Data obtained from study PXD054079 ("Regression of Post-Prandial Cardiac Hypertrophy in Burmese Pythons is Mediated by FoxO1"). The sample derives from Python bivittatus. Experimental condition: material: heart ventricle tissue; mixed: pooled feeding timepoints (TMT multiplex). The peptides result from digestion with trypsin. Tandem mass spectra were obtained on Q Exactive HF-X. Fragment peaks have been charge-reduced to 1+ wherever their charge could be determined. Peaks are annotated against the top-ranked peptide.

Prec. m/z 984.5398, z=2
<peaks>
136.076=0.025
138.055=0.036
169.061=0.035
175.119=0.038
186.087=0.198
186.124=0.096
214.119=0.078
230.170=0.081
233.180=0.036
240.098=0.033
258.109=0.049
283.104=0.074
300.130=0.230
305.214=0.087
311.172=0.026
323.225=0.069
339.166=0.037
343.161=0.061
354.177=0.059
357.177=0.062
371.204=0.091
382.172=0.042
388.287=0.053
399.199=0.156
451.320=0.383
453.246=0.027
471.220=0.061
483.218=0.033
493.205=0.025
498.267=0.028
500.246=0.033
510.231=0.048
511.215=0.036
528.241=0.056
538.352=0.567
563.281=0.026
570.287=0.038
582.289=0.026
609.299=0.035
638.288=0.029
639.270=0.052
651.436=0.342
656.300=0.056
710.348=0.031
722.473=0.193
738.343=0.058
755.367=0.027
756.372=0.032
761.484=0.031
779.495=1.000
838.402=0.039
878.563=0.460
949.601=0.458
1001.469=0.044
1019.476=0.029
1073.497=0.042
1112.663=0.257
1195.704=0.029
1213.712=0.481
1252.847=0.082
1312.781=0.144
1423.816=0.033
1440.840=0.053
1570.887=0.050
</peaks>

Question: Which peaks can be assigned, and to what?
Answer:
- y1, 451.320
- y2, 538.352
- y3, 651.436
- y4, 722.473
- y5, 779.495
- y6, 878.563
- y7, 949.601
- y8, 1112.663
- y9, 1213.712
- y10, 1312.781
- y11, 1440.840
- b2, 186.087
- b3, 300.130
- b4, 399.199
- b5, 528.241
- b6, 656.300
- b7, 755.367
- b9, 1019.476
- y5-H2O, 761.484
- y9-H2O, 1195.704
- y11-NH3, 1423.816
- b2-NH3, 169.061
- b3-NH3, 283.104
- b4-NH3, 382.172
- b5-H2O, 510.231
- b5-NH3, 511.215
- b6-H2O, 638.288
- b6-NH3, 639.270
- b7-NH3, 738.343
- b8-H2O, 838.402
- b9-H2O, 1001.469
- b10-NH3, 1073.497
- a4, 371.204
- a5, 500.246
- int. NV-CO, 186.124
- int. NV, 214.119
- int. EQ-H2O, 240.098
- int. EQ, 258.109
- int. VEQ-H2O, 339.166
- int. NVE, 343.161
- int. VEQ, 357.177
- int. QNVE, 471.220
- immonium Y, 136.076
- tag ion, 305.214

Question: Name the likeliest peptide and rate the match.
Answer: GQNVEQVTYAVGALSK[TMTpro]
Estimated probability: 99%
Other candidates: none found

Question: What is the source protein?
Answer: Myosin heavy chain, cardiac muscle isoform isoform X3 (LOC103050634, A0A9F2QWV4), residues 503 to 518.

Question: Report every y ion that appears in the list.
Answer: y1, y2, y3, y4, y5, y6, y7, y8, y9, y10 and y11.